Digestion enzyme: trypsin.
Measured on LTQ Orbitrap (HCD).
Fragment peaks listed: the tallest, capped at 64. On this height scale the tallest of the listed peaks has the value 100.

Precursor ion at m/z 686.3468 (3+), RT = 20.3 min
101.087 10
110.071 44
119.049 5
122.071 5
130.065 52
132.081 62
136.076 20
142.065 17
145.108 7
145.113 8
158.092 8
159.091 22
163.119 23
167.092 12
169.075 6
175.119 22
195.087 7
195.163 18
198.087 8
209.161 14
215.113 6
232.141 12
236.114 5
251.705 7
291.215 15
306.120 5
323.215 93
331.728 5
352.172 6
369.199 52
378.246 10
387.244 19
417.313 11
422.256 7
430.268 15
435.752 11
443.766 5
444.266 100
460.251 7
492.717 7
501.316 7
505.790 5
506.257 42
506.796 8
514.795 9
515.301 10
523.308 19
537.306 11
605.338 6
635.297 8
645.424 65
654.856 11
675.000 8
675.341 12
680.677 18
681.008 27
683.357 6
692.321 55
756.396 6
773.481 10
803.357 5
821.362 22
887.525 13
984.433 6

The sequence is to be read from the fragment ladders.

Precursor m/z = 686.3468, charge = 3+, neutral mass = 2056.019 Da.

Here is the y series, read from the C-terminus and starting from water plus a proton (19.018):
y1 175.119: +156.101 = R
y2 232.141: +57.022 = G
y3 369.199: +137.058 = H
y4 506.257: +137.058 = H
y5 635.297: +129.040 = E
y6 692.321: +57.024 = G
y7 821.362: +129.041 = E
y8 984.433: +163.071 = Y
From the final y ion to the whole peptide (MH+): 1072.59 = a stretch of undetermined residues

b series | from N-terminus | start H+ (1.007):
b1 417.313: +416.306 = K(+144.10) with the terminal +144.10
b3 645.424: +228.111 = a gap, perhaps D + L/I, or E + V, or M + P
b4 773.481: +128.057 = Q
b5 887.525: +114.044 = N

Joining the ladders at b 887.525 and y 984.433: 186.08 = W

From these steps alone: (itraq4)-K(itraq4)[228.111]QNWYEGEHHGR.

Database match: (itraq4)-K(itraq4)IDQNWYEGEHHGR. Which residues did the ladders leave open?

228.111 Da is ID, whose residues add up to 228.111.
The peptide's calculated mass is 2056.012 Da.

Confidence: 0.99
Marked peaks:
* 444.266 = b(5)++
* 323.215 = b(3)++
* 645.424 = b(3)
* 692.321 = y(6)
* 369.199 = y(3)
* 110.071 = immonium H
* 506.257 = y(4)
* 681.008 = precursor-NH3+++ isotope
* 175.119 = y(1)
* 821.362 = y(7)
* 159.091 = immonium W
* 136.076 = immonium Y
* 387.244 = b(4)++
* 680.677 = precursor-NH3+++
* 209.161 = b(1)++
* 887.525 = b(5)
* 232.141 = y(2)
* 167.092 = int HG-CO
* 435.752 = b(5)-NH3++
* 537.306 = b(6)++
* 417.313 = b(1)
* 773.481 = b(4)
* 158.092 = y(1)-NH3
* 635.297 = y(5)
* 492.717 = y(8)++
* 145.108 = tag ion
* 195.087 = int HG
* 984.433 = y(8)
* 683.357 = b(8)++
* 352.172 = y(3)-NH3
* 215.113 = y(2)-NH3
* 803.357 = y(7)-H2O